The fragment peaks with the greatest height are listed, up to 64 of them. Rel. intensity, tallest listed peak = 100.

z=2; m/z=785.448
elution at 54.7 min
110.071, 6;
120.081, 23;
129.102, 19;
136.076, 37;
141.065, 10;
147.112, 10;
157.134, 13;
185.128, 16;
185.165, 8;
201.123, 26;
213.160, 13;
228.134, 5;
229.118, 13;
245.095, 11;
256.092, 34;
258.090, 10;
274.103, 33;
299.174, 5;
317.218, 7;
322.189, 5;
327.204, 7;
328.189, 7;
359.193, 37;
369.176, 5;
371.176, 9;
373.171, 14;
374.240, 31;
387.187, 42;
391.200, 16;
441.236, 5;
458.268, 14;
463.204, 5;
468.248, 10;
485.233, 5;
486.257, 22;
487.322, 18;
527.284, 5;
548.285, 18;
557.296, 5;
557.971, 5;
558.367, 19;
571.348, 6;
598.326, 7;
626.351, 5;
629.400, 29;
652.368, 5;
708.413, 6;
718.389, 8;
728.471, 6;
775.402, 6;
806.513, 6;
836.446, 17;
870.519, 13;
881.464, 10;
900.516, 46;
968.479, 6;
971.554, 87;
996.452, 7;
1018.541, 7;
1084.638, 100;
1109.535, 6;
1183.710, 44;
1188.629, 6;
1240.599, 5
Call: GTDIVLADGVAALGGLK
P(correct): 0.99
Close rivals: none
Calculated mass: 1568.8774 Da
Intensity explained: 69%
Organism: Anaerostipes caccae
Order not fixed by the main ion series: G1-D3, D8-G9, G15-L16
Assignments: 1084.638 y12; 971.554 y11; 900.516 y10; 1183.710 y13; 387.187 b4; 359.193 a4; 256.092 b3-H2O; 274.103 b3; 374.240 y4; 629.400 y7; 201.123 int. DI-CO; 486.257 b5; 129.102 y1-H2O; 558.367 y6; 487.322 y5; 185.128 int. LA; 229.118 int. DI; 157.134 int. LA-CO; 213.160 int. IV; 468.248 b5-H2O; 147.112 y1; 141.065 b2-H2O; 185.165 int. IV-CO; 317.218 y3; 328.189 int. DIV; 728.471 y8; 369.176 b4-H2O; 652.368 b7-H2O; 299.174 int. GVAA; 228.134 int. GVA

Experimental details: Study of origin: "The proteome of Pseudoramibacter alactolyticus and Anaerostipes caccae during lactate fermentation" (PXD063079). Organisms in this study: Anaerostipes caccae and Pseudoramibacter alactolyticus. Peptides were generated by digestion with trypsin. Acquisition: HCD on Q Exactive.